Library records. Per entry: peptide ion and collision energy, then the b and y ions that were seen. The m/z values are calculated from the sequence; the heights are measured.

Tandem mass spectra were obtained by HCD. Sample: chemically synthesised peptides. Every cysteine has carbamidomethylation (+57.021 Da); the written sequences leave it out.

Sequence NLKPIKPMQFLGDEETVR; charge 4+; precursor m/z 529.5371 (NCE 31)
175.119 63 y1
188.121 11 y3++
228.134 33 b2
252.642 1 y4++
274.187 25 y2
308.190 1 b8+++
317.164 1 y5++
347.734 2 b6++
350.876 1 b9+++
356.229 7 b3
374.677 1 y6++
375.235 100 y3
453.282 1 b4
461.781 1 b8++
504.278 60 y4
525.810 13 b9++
566.366 12 b5
587.306 1 y15+++
597.293 11 y10++
599.344 10 b10++
633.320 22 y5
655.886 4 b11++
684.397 2 b12++
694.461 2 b6
741.911 12 b13++
748.347 8 y6
791.514 1 b7
805.369 23 y7
806.432 7 b14++
918.453 3 y8
922.554 1 b8
1050.613 1 b9
1197.681 1 b10
1482.814 1 b13

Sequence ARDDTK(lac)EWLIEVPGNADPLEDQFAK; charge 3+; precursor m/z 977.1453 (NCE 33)
147.113 13 y1
218.150 6 y2
247.142 7 y4++
444.707 11 b7++
458.199 5 b4
493.277 10 y4
537.746 34 b8++
559.247 7 b5
594.288 31 b9++
608.304 12 y5
650.830 10 b10++
701.336 36 y13++
737.346 12 y6
750.870 7 y14++
759.363 13 b6
888.406 50 b7
947.483 96 y8
1062.510 19 y9
1074.485 65 b8
1133.547 8 y10
1187.569 67 b9
1300.653 19 b10
1304.612 9 y12
1401.664 100 y13
1429.696 63 b11
1500.733 18 y14
1528.764 26 b12

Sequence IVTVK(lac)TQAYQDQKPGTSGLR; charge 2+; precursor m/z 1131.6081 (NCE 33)
175.119 9 y1
213.160 18 b2
314.207 28 b3
413.276 6 b4
432.257 8 y4
533.304 3 y5
590.326 4 y6
613.392 5 b5
687.378 100 y7
815.473 16 y8
825.416 7 y15++
913.535 6 b8
925.474 3 y16++
943.532 40 y9
975.008 6 y17++
1025.532 10 y18++
1058.559 23 y10
1186.617 22 y11
1349.681 31 y12
1420.718 30 y13
1548.776 19 y14
1649.824 37 y15
1849.940 18 y16
1949.009 2 y17

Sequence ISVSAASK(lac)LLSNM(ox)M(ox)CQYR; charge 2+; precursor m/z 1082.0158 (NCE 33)
175.119 100 y1
201.123 64 b2
300.192 13 b3
338.182 63 y2
387.224 26 b4
466.241 31 y3
529.298 17 b6
816.446 40 b8
929.530 25 b9

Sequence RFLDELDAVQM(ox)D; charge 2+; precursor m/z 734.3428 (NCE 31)
134.045 6 y1
281.080 92 y2
409.139 23 y3
417.261 13 b3
445.224 29 b7++
480.743 6 b8++
508.207 5 y4
530.277 17 b9++
532.288 27 b4
579.244 2 y5
661.330 36 b5
774.414 33 b6
807.355 2 y7
889.441 75 b7
960.479 86 b8
1059.547 100 b9
1187.605 32 b10

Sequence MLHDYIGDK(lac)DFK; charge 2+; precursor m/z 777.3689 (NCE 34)
147.113 37 y1
245.132 6 b2
294.181 75 y2
382.191 51 b3
409.208 26 y3
497.218 40 b4
609.324 44 y4
655.307 99 y10++
660.281 27 b5
711.849 10 y11++
724.351 7 y5
773.365 18 b6
781.373 67 y6
894.457 47 y7
945.413 9 b8
1057.520 61 y8
1172.547 100 y9
1260.557 12 b10
1309.606 24 y10

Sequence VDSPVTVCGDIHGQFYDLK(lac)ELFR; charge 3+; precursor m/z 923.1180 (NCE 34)
175.119 100 y1
215.103 32 b2
302.135 20 b3
435.271 26 y3
812.910 30 y12++
877.514 39 y6
992.541 37 y7
1155.604 43 y8
1487.753 64 y11
1624.812 41 y12

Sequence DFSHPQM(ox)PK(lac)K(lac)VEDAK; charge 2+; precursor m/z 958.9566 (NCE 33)
147.113 44 y1
218.150 100 y2
333.177 41 y3
462.219 44 y4
487.194 75 b4
561.288 35 y5
678.816 17 b10++
712.305 35 b6
715.863 21 y11++
761.404 25 y6
859.340 51 b7
1058.573 69 y8
1156.509 25 b9
1205.608 13 y9
1356.625 16 b10
1430.720 76 y11

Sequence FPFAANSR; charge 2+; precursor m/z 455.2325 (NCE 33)
175.119 18 y1
245.128 24 b2
376.194 5 y3
381.698 34 y7++
447.231 24 y4
518.268 75 y5
648.314 4 b6
665.337 100 y6
762.389 22 y7